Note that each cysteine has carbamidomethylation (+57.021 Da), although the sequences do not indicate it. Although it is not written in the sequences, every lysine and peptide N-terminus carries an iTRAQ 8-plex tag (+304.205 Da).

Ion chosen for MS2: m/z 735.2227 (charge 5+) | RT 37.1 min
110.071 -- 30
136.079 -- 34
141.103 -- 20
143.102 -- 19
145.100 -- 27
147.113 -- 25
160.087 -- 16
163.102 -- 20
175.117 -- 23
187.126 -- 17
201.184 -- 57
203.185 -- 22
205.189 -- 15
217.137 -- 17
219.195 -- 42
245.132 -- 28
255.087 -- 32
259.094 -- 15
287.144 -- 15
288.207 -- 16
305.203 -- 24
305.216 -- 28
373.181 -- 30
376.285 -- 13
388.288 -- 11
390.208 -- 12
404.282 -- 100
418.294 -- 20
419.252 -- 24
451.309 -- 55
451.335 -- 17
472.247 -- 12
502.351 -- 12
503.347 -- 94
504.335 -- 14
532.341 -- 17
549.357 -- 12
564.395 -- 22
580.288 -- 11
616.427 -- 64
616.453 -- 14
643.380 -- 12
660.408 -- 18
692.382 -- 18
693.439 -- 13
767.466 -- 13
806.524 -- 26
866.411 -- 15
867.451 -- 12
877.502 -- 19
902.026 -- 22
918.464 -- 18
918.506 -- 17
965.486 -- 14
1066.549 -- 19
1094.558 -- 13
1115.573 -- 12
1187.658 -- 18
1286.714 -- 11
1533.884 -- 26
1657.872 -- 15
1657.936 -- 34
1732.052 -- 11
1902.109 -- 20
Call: VVLPEGSKDPTAVIPFQVDQHLEIK
Chance of being right: 90%
Mods: only the fixed ones; Matched intensity: 35%; Cleavages seen: 11 of 24; Neutral mass: 3671.077 Da; Order taken from the database: P4-D9, P10-A12, P15-Q17, V18-H21, I24-K25
Marked peaks: 564.40 -> y2 | 693.44 -> y3 | 806.52 -> y4 | 643.38 -> y8^2+ | 1657.94 -> y11 | 404.28 -> b1 | 503.35 -> b2 | 616.43 -> b3 | 1533.88 -> b9 | 767.47 -> b9^2+ | 902.03 -> b12^2+ | 1902.11 -> b13 | 877.50 -> y12-NH3^2+ | 376.29 -> a1 | 692.38 -> internal-GSKD | 110.07 -> imm(H)

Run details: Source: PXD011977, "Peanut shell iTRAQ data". Source species: Arachis hypogaea. The sample: run type: fraction series; material: shell; extract: high-pH reversed-phase peptide fraction; itraq channels: mixed treatment conditions. Cleaved with trypsin. Data acquired on TripleTOF 5600.